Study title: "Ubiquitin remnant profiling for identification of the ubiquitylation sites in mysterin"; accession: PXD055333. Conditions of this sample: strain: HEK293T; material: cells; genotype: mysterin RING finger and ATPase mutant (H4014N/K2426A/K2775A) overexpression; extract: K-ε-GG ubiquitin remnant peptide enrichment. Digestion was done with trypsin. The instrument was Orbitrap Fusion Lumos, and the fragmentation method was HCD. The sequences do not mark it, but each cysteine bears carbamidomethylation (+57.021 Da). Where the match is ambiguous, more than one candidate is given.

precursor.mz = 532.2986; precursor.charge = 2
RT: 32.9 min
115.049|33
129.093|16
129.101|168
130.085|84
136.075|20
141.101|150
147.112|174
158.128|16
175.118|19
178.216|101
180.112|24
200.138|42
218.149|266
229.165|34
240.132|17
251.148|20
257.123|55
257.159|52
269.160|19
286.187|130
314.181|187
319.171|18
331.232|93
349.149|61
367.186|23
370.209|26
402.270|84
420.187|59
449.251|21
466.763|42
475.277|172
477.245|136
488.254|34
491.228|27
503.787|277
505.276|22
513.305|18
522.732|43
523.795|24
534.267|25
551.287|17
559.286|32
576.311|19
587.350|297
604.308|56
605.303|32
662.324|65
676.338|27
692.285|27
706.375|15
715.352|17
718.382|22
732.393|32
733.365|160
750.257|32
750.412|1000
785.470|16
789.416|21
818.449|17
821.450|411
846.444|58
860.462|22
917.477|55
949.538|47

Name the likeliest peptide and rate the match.
K(gg)AYGQALAK (99%)

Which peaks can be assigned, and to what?
750.41 y7, 821.45 y8, 587.35 y6, 218.15 y2, 314.18 b2, 147.11 y1, 129.10 y1-H2O, 733.37 b6, 477.25 b3, 286.19 a2, 331.23 y3, 402.27 y4, 130.09 y1-NH3, 662.32 b5, 349.15 internal-YGQ, 420.19 internal-AYGQ, 846.44 b7, 917.48 b8, 257.12 internal-GQA, 200.14 y2-H2O, 370.21 internal-GQAL, 534.27 b4, 367.19 b6++, 449.25 a3, 136.08 Imm-Y, 513.31 y5-NH3, 715.35 b6-H2O, 818.45 a7

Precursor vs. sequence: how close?
Error in ppm: +0.4 (calculated m/z 532.2984).

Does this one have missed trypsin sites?
No missed cleavages.